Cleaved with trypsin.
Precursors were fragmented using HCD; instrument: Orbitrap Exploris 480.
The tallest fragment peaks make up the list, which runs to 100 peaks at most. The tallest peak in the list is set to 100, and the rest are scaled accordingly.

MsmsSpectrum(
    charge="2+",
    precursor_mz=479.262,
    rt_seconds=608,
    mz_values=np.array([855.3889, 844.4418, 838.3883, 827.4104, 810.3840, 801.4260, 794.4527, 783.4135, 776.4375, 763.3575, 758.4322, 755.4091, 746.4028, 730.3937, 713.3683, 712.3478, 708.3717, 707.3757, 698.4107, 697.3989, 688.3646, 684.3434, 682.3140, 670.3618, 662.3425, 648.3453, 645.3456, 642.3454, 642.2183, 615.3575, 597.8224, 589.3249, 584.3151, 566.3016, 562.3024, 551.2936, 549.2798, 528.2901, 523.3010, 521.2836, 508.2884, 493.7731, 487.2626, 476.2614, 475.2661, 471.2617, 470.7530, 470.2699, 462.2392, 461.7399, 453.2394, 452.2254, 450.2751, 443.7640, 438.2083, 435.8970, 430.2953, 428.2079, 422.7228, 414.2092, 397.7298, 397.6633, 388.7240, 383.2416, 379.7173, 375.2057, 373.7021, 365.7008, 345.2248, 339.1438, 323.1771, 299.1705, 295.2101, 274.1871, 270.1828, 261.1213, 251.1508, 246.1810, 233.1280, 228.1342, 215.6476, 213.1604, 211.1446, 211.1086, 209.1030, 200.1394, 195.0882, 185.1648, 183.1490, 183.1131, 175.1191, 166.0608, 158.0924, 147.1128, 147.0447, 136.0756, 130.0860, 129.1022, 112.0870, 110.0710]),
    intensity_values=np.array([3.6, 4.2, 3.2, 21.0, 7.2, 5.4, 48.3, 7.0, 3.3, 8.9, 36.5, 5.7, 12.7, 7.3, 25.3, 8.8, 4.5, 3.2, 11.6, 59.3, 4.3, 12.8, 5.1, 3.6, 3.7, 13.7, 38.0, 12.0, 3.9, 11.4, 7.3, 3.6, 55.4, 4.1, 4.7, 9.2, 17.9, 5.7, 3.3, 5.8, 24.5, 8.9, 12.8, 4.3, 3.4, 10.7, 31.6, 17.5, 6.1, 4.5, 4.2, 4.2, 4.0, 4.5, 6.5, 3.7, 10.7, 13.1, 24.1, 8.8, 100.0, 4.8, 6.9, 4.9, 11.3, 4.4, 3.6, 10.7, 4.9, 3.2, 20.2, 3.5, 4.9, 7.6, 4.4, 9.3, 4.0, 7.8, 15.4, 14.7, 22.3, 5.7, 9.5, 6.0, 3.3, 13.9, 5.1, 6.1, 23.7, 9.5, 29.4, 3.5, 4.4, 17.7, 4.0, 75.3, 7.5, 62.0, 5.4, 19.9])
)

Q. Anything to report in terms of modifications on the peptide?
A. Nope.

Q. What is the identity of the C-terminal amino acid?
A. That is lysine (K).

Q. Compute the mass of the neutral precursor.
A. From (m/z − 1.00728) × 2 we get 956.509 Da.

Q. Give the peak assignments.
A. 147.11 (y(1) +K) | 246.18 (y(2) +V) | 383.24 (y(3) +H) | 470.27 (y(4) +S) | 584.32 (y(5) +N) | 697.40 (y(6) +I) | 794.45 (y(7) +P) | 397.73 (y(7) 2+) | 261.12 (b(2) +YP) | 712.35 (b(6)) | 129.10 (y(1)-H2O) | 130.09 (y(1)-NH3) | 566.30 (y(5)-H2O) | 776.44 (y(7)-H2O) | 388.72 (y(7)-H2O 2+) | 233.13 (a(2)) | 684.34 (a(6)) | 470.75 (p-NH3 2+) | 339.14 (int. NSH) | 438.21 (int. NSHV) | 452.23 (int. INSH) | 549.28 (int. PINSH) | 648.35 (int. PINSHV) | 110.07 (imm H) | 136.08 (imm Y)

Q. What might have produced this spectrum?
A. YPINSHVK
Confidence in the match: 99%

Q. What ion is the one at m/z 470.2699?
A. m/z: 470.2699 | Ion: y(4) | Description: the last 4 residues (SHVK), charge 1+

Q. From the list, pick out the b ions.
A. b2 and b6.

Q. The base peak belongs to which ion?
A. m/z 397.7298 is assigned as y(7) 2+, that is, the last 7 residues (PINSHVK), charge 2+.